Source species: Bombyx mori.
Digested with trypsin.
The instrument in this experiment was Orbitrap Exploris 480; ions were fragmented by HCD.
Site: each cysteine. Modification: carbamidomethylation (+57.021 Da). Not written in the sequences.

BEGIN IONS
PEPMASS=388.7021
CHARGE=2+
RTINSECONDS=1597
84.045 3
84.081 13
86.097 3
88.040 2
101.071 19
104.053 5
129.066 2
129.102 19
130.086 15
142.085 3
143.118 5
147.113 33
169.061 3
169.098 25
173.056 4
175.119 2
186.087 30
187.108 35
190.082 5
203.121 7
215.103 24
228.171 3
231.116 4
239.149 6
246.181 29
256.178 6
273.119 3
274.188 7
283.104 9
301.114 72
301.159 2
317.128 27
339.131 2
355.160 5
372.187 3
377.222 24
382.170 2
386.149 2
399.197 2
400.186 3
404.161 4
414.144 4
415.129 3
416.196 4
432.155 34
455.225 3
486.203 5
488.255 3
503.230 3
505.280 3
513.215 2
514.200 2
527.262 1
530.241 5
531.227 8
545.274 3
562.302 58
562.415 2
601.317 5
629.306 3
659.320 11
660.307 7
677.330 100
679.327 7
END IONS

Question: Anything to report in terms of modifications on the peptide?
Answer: The answer is no.

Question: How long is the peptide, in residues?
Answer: The peptide is 7 residues long.

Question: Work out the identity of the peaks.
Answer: 677.330 (y6), 301.114 (internal DGQ), 562.302 (y5), 187.108 (a2), 432.155 (internal DGQM), 147.113 (y1), 186.087 (internal GQ), 246.181 (y2), 317.128 (internal GQM), 215.103 (b2), 377.222 (y3), 101.071 (Imm-Q), 129.102 (y1-H2O), 130.086 (y1-NH3), 84.081 (Imm-K-NH3), 659.320 (y6-H2O), 531.227 (b5), 660.307 (y6-NH3), 203.121 (internal MV-CO), 104.053 (Imm-M), 416.196 (internal GQMV), 173.056 (internal DG), 231.116 (internal MV), 372.187 (a4), 545.274 (y5-NH3), 228.171 (y2-H2O), 505.280 (y4), 400.186 (b4), 488.255 (y4-NH3), 84.045 (Imm-Q-NH3), 503.230 (a5), 382.170 (b4-H2O), 514.200 (b5-NH3), 513.215 (b5-H2O), 88.040 (Imm-D)

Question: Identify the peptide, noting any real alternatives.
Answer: VDGQMVK
Match probability: 0.99

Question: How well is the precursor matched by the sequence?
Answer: m/z calculated: 388.7022. Resulting error: -0.2 ppm.

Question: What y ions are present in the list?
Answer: y1, y2, y3, y4, y5 and y6.